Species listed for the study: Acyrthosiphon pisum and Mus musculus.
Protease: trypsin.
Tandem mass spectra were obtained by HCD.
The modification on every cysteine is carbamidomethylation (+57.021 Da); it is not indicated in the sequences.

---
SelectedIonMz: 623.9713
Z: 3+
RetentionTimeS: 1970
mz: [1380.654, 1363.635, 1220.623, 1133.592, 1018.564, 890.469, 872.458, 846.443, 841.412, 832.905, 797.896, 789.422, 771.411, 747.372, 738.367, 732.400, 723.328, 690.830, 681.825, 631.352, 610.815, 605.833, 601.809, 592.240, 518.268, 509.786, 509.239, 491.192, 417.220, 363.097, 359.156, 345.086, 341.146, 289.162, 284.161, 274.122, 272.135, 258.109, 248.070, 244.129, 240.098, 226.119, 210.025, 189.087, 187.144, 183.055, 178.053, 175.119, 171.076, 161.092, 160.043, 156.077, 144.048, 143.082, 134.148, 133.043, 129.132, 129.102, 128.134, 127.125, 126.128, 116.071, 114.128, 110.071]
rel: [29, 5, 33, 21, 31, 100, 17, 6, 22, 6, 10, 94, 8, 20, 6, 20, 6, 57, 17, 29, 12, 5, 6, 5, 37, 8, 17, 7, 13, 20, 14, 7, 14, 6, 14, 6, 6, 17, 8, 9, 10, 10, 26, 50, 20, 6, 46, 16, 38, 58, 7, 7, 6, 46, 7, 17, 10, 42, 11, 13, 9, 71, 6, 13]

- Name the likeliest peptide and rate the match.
  STSTICSDKTGTLTQNR (prob. 0.99)

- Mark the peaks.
  C(cam) immonium 133.043
a2 161.092
b2-H2O 171.076
y1 175.119
b2 189.087
internal DK 244.129
internal CS 248.070
b3-H2O 258.109
y2-NH3 272.135
internal IC 274.122
y2 289.162
internal CSD-H2O 345.086
b4-H2O 359.156
internal CSD 363.097
y3 417.220
internal CSDK 491.192
y9 2+ 509.786
y4 518.268
y11-H2O 2+ 601.809
y11 2+ 610.815
y5 631.352
y12-H2O 2+ 681.825
y12 2+ 690.830
y6 732.400
y13-H2O 2+ 738.367
y13 2+ 747.372
y7-H2O 771.411
y7 789.422
y14 2+ 797.896
y15-NH3 2+ 832.905
y15 2+ 841.412
y8-H2O 872.458
y8 890.469
y9 1018.564
y10 1133.592
y11 1220.623
y12-NH3 1363.635
y12 1380.654

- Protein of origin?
  Sodium/potassium-transporting ATPase subunit alpha-1 (Atp1a1, Q8VDN2, Mus musculus), residues 369 to 385; the same sequence is also encoded elsewhere (other genes: 10).

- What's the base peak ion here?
  That peak, m/z 890.469, is y8: the last 8 residues (TGTLTQNR), charge 1+.

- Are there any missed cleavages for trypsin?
  1 missed: after K9.